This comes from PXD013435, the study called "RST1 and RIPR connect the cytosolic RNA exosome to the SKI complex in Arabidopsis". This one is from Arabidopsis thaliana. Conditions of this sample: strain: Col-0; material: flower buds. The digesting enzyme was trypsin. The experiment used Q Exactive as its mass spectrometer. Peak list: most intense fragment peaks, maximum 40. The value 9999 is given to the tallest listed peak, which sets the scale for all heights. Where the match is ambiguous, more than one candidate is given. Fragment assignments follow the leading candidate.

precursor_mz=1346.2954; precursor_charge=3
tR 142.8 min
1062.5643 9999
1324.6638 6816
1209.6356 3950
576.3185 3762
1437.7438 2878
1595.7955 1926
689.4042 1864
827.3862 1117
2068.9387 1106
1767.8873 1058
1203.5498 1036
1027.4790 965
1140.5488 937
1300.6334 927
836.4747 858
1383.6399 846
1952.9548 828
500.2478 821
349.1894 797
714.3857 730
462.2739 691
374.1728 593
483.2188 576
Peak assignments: 349.1894 = y3; 462.2739 = y4; 576.3185 = y5; 689.4042 = y6; 836.4747 = y7; 1062.5643 = y9; 1209.6356 = y10; 1324.6638 = y11; 1437.7438 = y12; 1595.7955 = y14; 1952.9548 = y18; 500.2478 = b5; 827.3862 = b8; 1027.4790 = b10; 1140.5488 = b11; 1383.6399 = b13; 483.2188 = b5-17; 374.1728 = int(FPE); 714.3857 = int(PEFLNL)
Match: SLGQNPTEAELQDMINEVDADGNGTIDFPEFLNLMAK (0.90)
PTMs: none
Molecular formula: C173H270N44O63S2
Monoisotopic mass: 4035.8718 Da
Share of listed intensity explained: 91%
Bond coverage: 16 of 36
Neutral mass: 4035.864 Da